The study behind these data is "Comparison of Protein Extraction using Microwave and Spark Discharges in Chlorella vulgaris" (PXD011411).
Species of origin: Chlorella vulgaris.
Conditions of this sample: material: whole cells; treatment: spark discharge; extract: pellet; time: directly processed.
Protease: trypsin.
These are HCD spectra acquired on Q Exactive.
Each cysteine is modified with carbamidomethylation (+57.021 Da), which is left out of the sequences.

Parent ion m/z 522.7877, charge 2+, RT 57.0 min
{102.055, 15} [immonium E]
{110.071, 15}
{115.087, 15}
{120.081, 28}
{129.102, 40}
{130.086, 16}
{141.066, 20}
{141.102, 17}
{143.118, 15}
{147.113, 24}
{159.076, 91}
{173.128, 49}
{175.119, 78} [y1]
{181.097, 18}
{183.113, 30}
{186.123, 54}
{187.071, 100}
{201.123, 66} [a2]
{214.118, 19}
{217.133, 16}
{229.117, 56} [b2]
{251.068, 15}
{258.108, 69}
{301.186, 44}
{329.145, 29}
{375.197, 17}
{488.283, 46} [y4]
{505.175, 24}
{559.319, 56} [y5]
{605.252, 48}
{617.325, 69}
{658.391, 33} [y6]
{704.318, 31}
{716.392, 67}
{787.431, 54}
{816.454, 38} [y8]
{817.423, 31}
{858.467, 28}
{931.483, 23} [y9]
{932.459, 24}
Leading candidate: LDGTVAALER
Reliability: 99%
Alternative assignments: n/a
Mods: none; Chemical formula: C44H77N13O16; Precursor mass error: -0.3 ppm; Matched intensity: 27%; Cleavages seen: 6 of 9; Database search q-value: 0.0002; Source protein: DUF7880 domain-containing protein (D9Q98_008206, A0A9D4TGA0); Protein positions: 195-204; Taxon: Chlorella vulgaris; Neutral mass: 1043.561 Da; Stretches of unproven order: G3-T4, A7-E9
Likely interfering peptide: DAAAVEELAR (2+, m/z 522.77): b2 187.071, b3 258.108, b4 329.145, y5 617.325, y6 716.392, y7 787.431, y8 858.467